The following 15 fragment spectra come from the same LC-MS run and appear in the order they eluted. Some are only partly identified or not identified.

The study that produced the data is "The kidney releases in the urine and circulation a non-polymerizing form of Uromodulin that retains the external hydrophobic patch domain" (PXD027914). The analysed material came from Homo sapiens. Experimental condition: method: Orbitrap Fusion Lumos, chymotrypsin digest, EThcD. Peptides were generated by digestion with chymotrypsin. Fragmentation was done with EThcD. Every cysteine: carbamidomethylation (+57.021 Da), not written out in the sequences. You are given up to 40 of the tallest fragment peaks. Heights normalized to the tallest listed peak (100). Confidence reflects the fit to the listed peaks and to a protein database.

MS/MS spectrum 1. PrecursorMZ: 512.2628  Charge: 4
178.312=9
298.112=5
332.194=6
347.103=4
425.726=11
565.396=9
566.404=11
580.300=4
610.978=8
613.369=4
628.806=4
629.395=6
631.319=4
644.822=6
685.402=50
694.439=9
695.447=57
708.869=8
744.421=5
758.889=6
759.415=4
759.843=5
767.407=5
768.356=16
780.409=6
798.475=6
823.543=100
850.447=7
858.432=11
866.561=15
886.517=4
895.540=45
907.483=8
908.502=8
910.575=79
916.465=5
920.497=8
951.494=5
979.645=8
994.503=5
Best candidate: (ac)-SKGLPARQDM(ox)EKERETL
Certainty: 0.90
Next best: none close
Precursor error: +0.5 ppm; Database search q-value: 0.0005; Protein: N-acylglucosamine 2-epimerase (RENBP, P51606); Residues: 2-18
Assignments:
z14^2 858.432
c12^2 708.869
c15^3 610.978
c3 332.194
c11^2 644.822
c6 613.369
c10^2 580.300
z5 631.319
z6 759.415

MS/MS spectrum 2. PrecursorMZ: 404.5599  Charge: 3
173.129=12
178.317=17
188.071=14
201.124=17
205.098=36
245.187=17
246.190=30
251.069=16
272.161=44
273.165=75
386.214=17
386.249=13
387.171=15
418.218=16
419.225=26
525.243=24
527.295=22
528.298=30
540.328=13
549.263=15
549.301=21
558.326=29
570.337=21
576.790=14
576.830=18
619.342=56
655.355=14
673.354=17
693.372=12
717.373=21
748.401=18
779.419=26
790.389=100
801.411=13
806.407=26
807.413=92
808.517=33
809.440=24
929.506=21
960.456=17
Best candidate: TVDPKDAGKAPL
Certainty: 0.90
Next best: none close
Precursor error: +1.7 ppm; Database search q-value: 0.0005; Protein: Filamin-B (FLNB, O75369); Residues: 669-680
Assignments:
c5 558.326
c9 929.506
c11^2 549.301
b2 201.124
c6 673.354
z7 655.355
z6 540.328
c8 801.411
a2 173.129

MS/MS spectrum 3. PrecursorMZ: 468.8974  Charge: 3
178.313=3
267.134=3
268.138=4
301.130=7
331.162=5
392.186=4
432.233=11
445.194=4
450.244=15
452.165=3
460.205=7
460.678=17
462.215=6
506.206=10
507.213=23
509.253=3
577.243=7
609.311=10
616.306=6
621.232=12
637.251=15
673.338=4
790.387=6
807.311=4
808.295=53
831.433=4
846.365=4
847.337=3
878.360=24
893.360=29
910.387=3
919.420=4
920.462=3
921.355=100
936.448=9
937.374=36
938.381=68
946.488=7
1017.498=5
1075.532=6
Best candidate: TPDERSKEGSIW
Certainty: 0.90
Next best: none close
Precursor error: +1.6 ppm; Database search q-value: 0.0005; Protein: Vesicular integral-membrane protein VIP36 (LMAN2, Q12907); Residues: 91-102
Assignments:
c11^2 609.311
c4 460.205
z8 946.488
c5 616.306
z7 790.387
z9 1075.532
c9 1017.498
c3 331.162
c7 831.433
c9^2 509.253

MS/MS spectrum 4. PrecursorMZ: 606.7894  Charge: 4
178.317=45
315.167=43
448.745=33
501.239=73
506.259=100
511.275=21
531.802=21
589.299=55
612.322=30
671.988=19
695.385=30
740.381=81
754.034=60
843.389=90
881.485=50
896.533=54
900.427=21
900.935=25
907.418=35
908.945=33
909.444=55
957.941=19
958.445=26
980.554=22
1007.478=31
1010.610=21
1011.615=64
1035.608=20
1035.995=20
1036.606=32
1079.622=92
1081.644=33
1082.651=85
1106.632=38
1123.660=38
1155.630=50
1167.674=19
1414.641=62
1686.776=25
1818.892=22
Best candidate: HAERTQRDKDNFSPGQEVFY
Certainty: 0.90
Next best: none close
Precursor error: +1.3 ppm; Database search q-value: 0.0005
Assignments:
c8^2 506.259
z14^2 843.389
c6 740.381
TQRD internal 501.239
z12 1414.641
c19^3 754.034
z15^2 907.418
c7^2 448.745
c17^2 1007.478
c5 612.322
z16^2+i 958.445
z14+H 1686.776
c4 511.275
z17^2 1035.995
z16^2 957.941
c17^3 671.988

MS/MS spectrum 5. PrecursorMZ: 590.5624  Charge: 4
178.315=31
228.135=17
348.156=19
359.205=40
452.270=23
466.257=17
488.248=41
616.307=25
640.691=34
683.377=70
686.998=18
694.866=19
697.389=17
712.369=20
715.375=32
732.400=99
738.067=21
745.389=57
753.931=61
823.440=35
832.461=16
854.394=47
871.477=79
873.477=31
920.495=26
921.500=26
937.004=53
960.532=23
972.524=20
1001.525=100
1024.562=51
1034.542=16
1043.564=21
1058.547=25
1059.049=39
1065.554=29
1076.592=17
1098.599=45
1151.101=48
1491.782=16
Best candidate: YINNEQVRTARPPLREQQF
Certainty: 0.60
Next best: none close
Assignments:
b17-H2O^2 1024.562
y18^2 1098.599
b16-H2O^2 960.532
c8 1034.542

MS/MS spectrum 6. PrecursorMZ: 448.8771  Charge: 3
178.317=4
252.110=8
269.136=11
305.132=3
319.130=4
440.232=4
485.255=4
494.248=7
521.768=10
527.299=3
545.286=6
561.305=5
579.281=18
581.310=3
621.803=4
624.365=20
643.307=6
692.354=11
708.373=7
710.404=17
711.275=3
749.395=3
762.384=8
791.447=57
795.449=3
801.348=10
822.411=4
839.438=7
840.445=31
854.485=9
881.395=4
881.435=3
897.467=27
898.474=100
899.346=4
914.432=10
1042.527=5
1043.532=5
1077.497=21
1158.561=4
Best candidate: NHQPCFLKDW
Certainty: 0.99
Next best: none close
Precursor error: +1.0 ppm; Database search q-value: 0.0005; Protein: Vesicular integral-membrane protein VIP36 (LMAN2, Q12907); Residues: 103-112
Assignments:
z8 1077.497
c9^2 579.281
c2 269.136
z5 692.354
c8^2 521.768
c6 801.348
c7 914.432
b2 252.110
c4 494.248
y5 708.373
z4 545.286
c8+i 1043.532
c8 1042.527
y4 561.305
b5^2 319.130

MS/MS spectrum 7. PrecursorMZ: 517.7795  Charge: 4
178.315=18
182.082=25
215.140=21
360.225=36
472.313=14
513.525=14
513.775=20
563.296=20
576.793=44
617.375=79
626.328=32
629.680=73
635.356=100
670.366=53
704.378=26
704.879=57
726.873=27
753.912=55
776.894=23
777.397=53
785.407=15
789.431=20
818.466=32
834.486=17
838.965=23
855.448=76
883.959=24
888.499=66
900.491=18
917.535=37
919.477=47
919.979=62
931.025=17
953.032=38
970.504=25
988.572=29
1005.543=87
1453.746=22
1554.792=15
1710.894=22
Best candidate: LTAGRTDPAHDVRVAVVQY
Certainty: 0.99
Next best: none close
Precursor error: +1.3 ppm; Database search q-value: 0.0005; Protein: Collagen alpha-1(VI) chain (COL6A1, P12109); Residues: 860-878
Assignments:
c18^3 635.356
c6 617.375
z15^2 855.448
b18^3 629.680
c17^2 888.499
z17^2+i 919.979
c14^2 753.912
z14^2 777.397
z17^2 919.477
c11^2 576.793
z8 917.535
c4 360.225
z7 818.466
c12^2 626.328
z13^2 726.873
c13^2 704.378
y1 182.082
z16^2 883.959
y14-NH3^2 776.894
c16^2 838.965
z15+H 1710.894
z13+H 1453.746
b2 215.140
c15^2 789.431
precursor-NH3^4+i 513.775
z5 563.296
c9 900.491
y7 834.486
z14+H 1554.792
y14^2 785.407
precursor-NH3^4 513.525

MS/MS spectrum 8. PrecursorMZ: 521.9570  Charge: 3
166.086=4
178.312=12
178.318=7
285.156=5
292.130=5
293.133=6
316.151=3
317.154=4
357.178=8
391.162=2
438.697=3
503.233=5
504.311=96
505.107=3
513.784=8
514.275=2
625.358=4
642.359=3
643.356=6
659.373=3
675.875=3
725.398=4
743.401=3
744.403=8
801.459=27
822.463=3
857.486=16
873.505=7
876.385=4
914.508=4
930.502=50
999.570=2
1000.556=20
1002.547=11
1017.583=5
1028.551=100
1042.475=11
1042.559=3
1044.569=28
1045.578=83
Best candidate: NVLFPPHTTPKAEL
Certainty: 0.90
Next best: none close
Precursor error: +2.2 ppm; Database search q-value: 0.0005; Protein: Phosphatidylcholine-sterol acyltransferase (LCAT, P04180); Residues: 29-42
Assignments:
b12-H2O^2 643.356
c11^2 625.358
c7 822.463
y12^2 675.875
z7 743.401
z6 642.359

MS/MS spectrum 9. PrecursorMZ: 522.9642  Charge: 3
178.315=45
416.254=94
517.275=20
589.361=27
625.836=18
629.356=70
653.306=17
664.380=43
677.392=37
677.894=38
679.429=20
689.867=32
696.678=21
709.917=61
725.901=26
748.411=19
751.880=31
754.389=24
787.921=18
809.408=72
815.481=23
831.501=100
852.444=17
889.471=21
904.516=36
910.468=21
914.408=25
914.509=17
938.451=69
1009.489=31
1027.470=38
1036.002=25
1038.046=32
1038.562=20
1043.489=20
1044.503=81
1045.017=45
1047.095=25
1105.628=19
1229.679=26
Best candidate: IAHLPDRREIISF
Certainty: 0.90
Next best: none close
Precursor error: +1.9 ppm; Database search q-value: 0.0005; Protein: Phosphoenolpyruvate carboxykinase, cytosolic [GTP] (PCK1, P35558); Residues: 219-231
Assignments:
c12^2 709.917
c6 664.380
z7 904.516
z10 1229.679
c9 1105.628
z6 748.411

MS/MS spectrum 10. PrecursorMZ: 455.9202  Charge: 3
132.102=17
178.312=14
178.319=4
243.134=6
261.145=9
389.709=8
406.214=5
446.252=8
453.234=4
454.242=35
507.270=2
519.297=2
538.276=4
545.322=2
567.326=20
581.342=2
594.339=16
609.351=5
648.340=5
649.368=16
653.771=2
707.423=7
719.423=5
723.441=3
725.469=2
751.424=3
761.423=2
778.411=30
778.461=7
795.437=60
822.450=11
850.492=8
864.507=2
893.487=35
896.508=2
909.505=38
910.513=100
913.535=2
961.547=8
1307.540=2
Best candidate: MKELELVTKAGF
Certainty: 0.90
Next best: none close
Precursor error: +1.0 ppm; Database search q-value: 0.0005; Protein: Beta-hexosaminidase subunit alpha (HEXA, P06865); Residues: 401-412
Assignments:
c8 961.547
c11^2 609.351
c3 406.214
z7 719.423
c5 648.340
c9^2 545.322
c4 519.297
z5 507.270
c6 761.423

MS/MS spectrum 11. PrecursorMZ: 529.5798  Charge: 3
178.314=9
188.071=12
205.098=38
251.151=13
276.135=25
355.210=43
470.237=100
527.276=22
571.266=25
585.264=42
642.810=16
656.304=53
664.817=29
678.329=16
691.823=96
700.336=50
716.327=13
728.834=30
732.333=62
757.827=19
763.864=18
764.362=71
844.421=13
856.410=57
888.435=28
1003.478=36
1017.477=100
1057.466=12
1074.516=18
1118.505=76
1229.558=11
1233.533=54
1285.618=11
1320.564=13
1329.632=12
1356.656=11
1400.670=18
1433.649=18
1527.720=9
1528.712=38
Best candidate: HLSDDFREDPVAW
Certainty: 0.99
Next best: none close
Precursor error: +0.9 ppm; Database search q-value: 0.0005; Protein: Sushi domain-containing protein 2 (SUSD2, Q9UGT4); Residues: 276-288
Assignments:
c8 1017.477
c4 470.237
b12^2 691.823
z9 1118.505
c6 732.333
z7 856.410
z10 1233.533
b11^2 656.304
c12^2 700.336
c3 355.210
c5 585.264
y1 205.098
z8 1003.478
c11^2 664.817
c7 888.435
z5 571.266
y2 276.135
z12 1433.649
b2 251.151
z11 1320.564
y6 716.327
c10 1229.558

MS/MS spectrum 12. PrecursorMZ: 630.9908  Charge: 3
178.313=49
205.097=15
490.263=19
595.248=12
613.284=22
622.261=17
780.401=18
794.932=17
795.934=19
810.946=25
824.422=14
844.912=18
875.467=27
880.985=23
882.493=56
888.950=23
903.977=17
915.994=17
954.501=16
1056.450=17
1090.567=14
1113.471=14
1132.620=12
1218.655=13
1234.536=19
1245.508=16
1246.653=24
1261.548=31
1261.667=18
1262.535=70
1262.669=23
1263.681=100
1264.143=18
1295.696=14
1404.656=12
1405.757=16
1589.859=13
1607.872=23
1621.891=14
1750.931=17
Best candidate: DLSLQTSEIKEEEKEL
Certainty: 0.90
Next best: none close
Precursor error: +1.9 ppm; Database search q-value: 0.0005; Protein: Angiopoietin-related protein 3 (ANGPTL3, Q9Y5C1); Residues: 84-99
Assignments:
c11+i 1262.669
c15^2 888.950
z13^2 780.401
c11 1261.667
c14^2 824.422
c10 1132.620

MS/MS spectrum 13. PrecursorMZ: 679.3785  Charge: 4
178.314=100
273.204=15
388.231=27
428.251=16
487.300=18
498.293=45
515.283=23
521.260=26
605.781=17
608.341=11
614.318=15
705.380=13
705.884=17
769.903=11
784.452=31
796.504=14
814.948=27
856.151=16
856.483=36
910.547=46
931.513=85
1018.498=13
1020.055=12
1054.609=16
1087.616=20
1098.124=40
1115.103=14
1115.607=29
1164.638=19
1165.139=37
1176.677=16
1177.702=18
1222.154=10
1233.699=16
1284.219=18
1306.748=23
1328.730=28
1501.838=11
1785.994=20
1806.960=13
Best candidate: RVDVIPVNLPGEHGQRLPISRNTF
Certainty: 0.99
Next best: none close
Precursor error: +2.7 ppm; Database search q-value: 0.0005; Protein: Fibronectin (FN1, P02751); Residues: 938-961
Assignments:
z8 931.513
c8 910.547
c20^2 1098.124
z21^2+i 1165.139
c23^3+i 856.483
c21^3 784.452
z20^2+i 1115.607
c3 388.231
c15^2 814.948
z4 521.260
c12 1306.748
z9 1087.616
z21^2 1164.638
c11 1177.702
c4 487.300
z12^2+i 705.884
c23^3 856.151
c19^2 1054.609
c2 273.204
z20^2 1115.103
c7 796.504
z12^2 705.380
z16+H 1806.960
z13^2 769.903
z10^2 608.341
z22^2 1222.154

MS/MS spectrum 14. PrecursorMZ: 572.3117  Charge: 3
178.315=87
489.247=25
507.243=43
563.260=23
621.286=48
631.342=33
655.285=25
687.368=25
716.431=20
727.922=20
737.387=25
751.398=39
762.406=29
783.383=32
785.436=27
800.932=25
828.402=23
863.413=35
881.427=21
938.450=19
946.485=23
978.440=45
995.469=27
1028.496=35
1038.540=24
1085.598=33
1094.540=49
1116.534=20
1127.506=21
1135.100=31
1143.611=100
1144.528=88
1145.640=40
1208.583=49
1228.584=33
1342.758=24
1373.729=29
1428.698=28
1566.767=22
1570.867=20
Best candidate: EDKGLAEVSKVAEQVL
Certainty: 0.99
Next best: none close
Precursor error: -0.9 ppm; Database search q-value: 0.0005; Protein: Retinoid-inducible serine carboxypeptidase (SCPEP1, Q9HB40); Residues: 223-238
Assignments:
c14^2 751.398
z10 1085.598
c6 631.342
c13 1373.729
z15^2 785.436
c13^2 687.368
c15^2 800.932
y13 1342.758
c9 946.485
z15+H 1570.867
z14^2 727.922

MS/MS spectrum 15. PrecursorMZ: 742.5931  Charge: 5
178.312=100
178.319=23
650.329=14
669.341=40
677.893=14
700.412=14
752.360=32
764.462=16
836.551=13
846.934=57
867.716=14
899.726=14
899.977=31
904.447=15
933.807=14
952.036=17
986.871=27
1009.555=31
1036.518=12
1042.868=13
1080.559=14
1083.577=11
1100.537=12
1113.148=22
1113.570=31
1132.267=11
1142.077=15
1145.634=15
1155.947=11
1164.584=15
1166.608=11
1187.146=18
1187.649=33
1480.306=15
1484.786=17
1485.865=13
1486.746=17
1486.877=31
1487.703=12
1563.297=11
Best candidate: TVNFGDTEEAKKQINDYVEKGTQGKIVDLVKEL
Certainty: 0.90
Next best: none close
Precursor error: +0.9 ppm; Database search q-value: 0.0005; Protein: Alpha-1-antitrypsin (SERPINA1, P01009); Residues: 168-200
Assignments:
c15^2 846.934
c12^2 669.341
z21^2+i 1187.649
c7 752.360
z18^2 1009.555
z26^3 986.871
z21^2 1187.146
z17^2 952.036
y14^2 764.462
c16^2 904.447
y30^3 1132.267
c28^2 1563.297
c31^3 1155.947